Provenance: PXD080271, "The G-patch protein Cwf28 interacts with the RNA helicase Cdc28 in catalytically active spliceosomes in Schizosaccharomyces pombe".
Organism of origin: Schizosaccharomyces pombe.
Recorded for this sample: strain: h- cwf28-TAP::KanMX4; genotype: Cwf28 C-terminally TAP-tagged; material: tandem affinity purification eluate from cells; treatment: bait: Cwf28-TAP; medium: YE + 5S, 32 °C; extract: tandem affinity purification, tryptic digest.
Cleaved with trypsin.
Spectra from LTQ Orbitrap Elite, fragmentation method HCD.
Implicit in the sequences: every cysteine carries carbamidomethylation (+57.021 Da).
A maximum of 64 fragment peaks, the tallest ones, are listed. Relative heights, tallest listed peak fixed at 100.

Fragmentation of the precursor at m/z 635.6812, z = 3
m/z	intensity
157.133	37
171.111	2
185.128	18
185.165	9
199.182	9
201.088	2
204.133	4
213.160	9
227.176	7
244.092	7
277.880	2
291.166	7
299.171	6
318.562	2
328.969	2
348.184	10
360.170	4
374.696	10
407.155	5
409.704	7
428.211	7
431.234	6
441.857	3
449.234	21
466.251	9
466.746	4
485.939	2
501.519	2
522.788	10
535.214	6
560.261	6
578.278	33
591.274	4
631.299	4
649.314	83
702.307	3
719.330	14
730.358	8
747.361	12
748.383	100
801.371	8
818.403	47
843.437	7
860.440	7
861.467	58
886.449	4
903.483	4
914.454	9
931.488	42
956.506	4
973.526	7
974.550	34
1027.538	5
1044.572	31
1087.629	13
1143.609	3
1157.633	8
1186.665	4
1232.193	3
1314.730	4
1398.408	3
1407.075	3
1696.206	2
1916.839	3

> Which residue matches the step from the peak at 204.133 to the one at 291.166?
Gap of 87.033 observed, consistent with residue mass 87.032 for serine (S).

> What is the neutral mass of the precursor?
Taking the proton mass 1.00728 off the m/z and then multiplying by 3 gives 1904.022 Da.

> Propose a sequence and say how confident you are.
AINEYQVLLIVAETGSGK
Match confidence: 0.99
Close rivals: -

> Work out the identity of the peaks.
204.133 y(2); 291.166 y(3); 348.184 y(4); 449.234 y(5); 578.278 y(6); 649.314 y(7); 748.383 y(8); 374.696 y(8)^2+; 861.467 y(9); 431.234 y(9)^2+; 974.550 y(10); 1087.629 y(11); 185.128 b(2); 299.171 b(3); 428.211 b(4); 591.274 b(5); 719.330 b(6); 818.403 b(7); 931.488 b(8); 1044.572 b(9); 560.261 y(6)-18; 631.299 y(7)-18; 702.307 b(6)-17; 801.371 b(7)-17; 914.454 b(8)-17; 1027.538 b(9)-17; 157.133 a(2); 171.111 internal VA; 185.165 internal VL-28; 199.182 internal LL-28; 201.088 internal AE; 213.160 internal VL; 227.176 internal LL; 244.092 internal NE; 407.155 internal NEY; 535.214 internal NEYQ

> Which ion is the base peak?
The peak at m/z 748.383 belongs to y(8), i.e. the last 8 residues (VAETGSGK), charge 1+.